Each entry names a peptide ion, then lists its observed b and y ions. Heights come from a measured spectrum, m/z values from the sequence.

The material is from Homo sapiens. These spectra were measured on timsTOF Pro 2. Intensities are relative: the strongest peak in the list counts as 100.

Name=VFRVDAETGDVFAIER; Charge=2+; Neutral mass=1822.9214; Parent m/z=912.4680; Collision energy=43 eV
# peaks
• 304.162;100 (y(2))
• 488.283;26 (y(4))
• 617.341;61 (b(5))
• 734.420;26 (y(6))
• 817.420;30 (b(7))
• 918.468;14 (b(8))
• 1090.516;11 (b(10))
• 1322.622;11 (y(12))

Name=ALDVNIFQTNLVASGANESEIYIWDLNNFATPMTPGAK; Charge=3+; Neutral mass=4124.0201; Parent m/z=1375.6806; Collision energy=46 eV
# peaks
• 372.224;100 (y(4))
• 473.272;45 (y(5))
• 701.365;38 (y(7))
• 802.413;38 (y(8))
• 1116.568;48 (b(10))
• 1248.604;11 (y(12))

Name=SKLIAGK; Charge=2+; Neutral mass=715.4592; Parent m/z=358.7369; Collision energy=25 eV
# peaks
• 275.171;100 (y(3))
• 329.218;74 (b(3))
• 388.255;47 (y(4))
• 442.302;78 (b(4))
• 501.340;63 (y(5))
• 629.434;45 (y(6))

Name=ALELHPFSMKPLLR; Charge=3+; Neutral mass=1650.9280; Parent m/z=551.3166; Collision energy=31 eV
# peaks
• 401.287;29 (y(3))
• 496.292;57 (y(8)++)
• 498.340;40 (y(4))
• 544.818;27 (y(9)++)
• 564.314;93 (b(5))
• 613.347;11 (y(10)++)
• 669.889;82 (y(11)++)
• 757.475;51 (y(6))
• 844.507;38 (y(7))
• 991.576;12 (y(8))
• 1088.629;100 (y(9))

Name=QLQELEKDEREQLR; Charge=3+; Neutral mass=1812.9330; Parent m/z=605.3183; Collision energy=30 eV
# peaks
• 288.203;65 (y(2))
• 351.206;38 (y(5)++)
• 370.208;13 (b(3))
• 415.728;100 (y(6)++)
• 416.262;24 (y(3))
• 473.241;62 (y(7)++)
• 499.251;57 (b(4))
• 537.289;38 (y(8)++)
• 601.810;26 (y(9)++)
• 612.335;6 (b(5))
• 635.325;13 (b(10)++)
• 658.352;30 (y(10)++)
• 722.873;62 (y(11)++)
• 786.902;22 (y(12)++)
• 830.448;28 (y(6))
• 843.444;31 (y(13)++)
• 984.500;16 (b(8))

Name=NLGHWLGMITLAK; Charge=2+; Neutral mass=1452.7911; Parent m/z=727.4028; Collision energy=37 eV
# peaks
• 228.134;76 (b(2))
• 331.234;56 (y(3))
• 422.215;100 (b(4))
• 432.282;93 (y(4))
• 545.366;41 (y(5))
• 608.294;83 (b(5))
• 676.406;63 (y(6))
• 721.378;42 (b(6))
• 733.428;58 (y(7))
• 778.399;92 (b(7))
• 846.512;44 (y(8))
• 909.440;42 (b(8))
• 1022.524;75 (b(9))
• 1032.591;39 (y(9))
• 1123.572;66 (b(10))
• 1169.650;25 (y(10))
• 1226.671;17 (y(11))
• 1236.656;85 (b(11))
• 1307.693;78 (b(12))

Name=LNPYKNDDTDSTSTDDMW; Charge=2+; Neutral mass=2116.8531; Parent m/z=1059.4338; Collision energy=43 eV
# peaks
• 205.097;56 (y(1))
• 228.134;13 (b(2))
• 336.138;29 (y(2))
• 488.250;40 (b(4))
• 566.192;31 (y(4))
• 616.345;14 (b(5))
• 730.388;14 (b(6))
• 754.271;59 (y(6))
• 942.351;12 (y(8))
• 1057.378;12 (y(9))
• 1061.490;100 (b(9))
• 1158.426;30 (y(10))
• 1176.517;34 (b(10))
• 1364.596;34 (b(12))
• 1388.479;31 (y(12))
• 1451.629;14 (b(13))
• 1552.676;36 (b(14))
• 1667.703;50 (b(15))